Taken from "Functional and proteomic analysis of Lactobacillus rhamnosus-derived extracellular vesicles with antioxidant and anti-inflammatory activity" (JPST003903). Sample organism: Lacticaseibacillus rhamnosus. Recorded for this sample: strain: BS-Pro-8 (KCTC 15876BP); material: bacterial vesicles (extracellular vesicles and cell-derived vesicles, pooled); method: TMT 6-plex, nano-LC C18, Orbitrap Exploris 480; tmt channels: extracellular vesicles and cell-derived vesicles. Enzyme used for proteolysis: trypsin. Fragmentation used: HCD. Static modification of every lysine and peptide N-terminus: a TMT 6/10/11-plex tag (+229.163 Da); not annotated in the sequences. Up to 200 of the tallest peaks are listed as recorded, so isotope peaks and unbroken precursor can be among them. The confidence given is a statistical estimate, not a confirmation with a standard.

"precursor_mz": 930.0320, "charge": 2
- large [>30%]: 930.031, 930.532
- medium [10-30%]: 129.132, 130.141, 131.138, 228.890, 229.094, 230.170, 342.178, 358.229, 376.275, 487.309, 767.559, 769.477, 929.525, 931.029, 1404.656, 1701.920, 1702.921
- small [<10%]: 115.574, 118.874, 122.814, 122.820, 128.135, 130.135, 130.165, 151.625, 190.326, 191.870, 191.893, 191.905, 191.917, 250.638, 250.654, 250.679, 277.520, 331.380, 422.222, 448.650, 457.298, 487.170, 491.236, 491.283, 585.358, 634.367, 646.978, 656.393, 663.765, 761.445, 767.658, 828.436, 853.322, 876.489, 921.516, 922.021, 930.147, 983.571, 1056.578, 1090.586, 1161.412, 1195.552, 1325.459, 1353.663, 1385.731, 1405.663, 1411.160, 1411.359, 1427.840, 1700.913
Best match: QVQAIVDEIEEK [99%]
Mods: only the fixed ones
Intensity explained: 59%
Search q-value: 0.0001
Protein match: Ribosomal silencing factor RsfS (rsfS, A0A0E3CRP2)
Position in protein: 48-59
Species: Lacticaseibacillus rhamnosus
Order taken from the database: V6-D7, E8-I9
Peak identities: p++ 930.031; p++ M+1 930.532; tag reporter 129.132; tag reporter 131.138; tag reporter 130.141; p++ M+2 931.029; whole tag 230.170; y1 376.275; b5 769.477; y2-H2O 487.309; b1 358.229; p-NH3++ 921.516; b2 457.298; b4 656.393; p-NH3++ M+1 922.021; y5 876.489; b7 983.571; y7 1090.586; b3 585.358; y10-NH3 1385.731; y3 634.367; tag reporter 130.135; tag reporter 128.135